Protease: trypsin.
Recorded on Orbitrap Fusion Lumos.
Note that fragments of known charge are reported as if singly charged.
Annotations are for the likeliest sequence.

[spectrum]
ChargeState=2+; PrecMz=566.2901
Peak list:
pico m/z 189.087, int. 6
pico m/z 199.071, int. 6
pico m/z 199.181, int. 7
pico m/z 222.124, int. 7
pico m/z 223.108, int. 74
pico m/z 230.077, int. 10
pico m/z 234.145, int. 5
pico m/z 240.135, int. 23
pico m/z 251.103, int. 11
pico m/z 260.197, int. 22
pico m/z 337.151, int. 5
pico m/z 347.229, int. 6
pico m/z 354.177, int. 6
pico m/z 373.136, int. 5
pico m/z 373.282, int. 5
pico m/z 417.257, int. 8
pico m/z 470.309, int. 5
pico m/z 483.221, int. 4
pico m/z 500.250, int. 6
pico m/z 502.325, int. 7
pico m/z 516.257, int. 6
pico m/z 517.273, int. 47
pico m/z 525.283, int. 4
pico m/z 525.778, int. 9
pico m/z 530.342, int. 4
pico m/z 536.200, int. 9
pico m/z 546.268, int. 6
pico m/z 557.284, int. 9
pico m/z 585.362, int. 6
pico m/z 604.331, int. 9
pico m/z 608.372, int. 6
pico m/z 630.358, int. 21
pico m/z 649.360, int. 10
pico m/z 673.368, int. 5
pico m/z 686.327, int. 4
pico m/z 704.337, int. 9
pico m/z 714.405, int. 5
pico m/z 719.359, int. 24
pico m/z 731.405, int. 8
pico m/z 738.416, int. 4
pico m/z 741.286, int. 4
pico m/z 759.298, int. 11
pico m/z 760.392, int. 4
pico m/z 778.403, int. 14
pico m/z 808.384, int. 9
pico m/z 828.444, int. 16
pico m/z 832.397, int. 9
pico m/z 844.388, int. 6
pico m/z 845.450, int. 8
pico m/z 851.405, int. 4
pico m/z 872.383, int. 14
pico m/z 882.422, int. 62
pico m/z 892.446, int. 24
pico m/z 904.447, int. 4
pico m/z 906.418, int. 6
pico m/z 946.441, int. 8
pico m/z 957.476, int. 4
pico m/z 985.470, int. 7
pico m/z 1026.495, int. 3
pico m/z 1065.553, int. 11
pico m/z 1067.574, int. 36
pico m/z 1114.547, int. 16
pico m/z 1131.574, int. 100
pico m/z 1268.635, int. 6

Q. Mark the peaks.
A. 222.124 is b2-H2O, 223.108 is b2-NH3, 240.135 is b2, 260.197 is y2, 337.151 is b3-NH3, 354.177 is b3, 373.282 is y3, 483.221 is b4, 502.325 is y4, 557.284 is precursor-H2O++, 585.362 is y5-CH4SO, 649.360 is y5, 714.405 is y6-CH4SO, 741.286 is b6-H2O, 759.298 is b6, 760.392 is y6-H2O, 778.403 is y6, 808.384 is b7-CH4SO, 828.444 is y7-CH4SO, 844.388 is a7, 872.383 is b7, 892.446 is y7, 957.476 is a8, 985.470 is b8, 1131.574 is precursor

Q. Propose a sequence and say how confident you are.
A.
- [Gln->pyro-Glu]-QKNEM[Oxidation]EILK (confidence 0.99)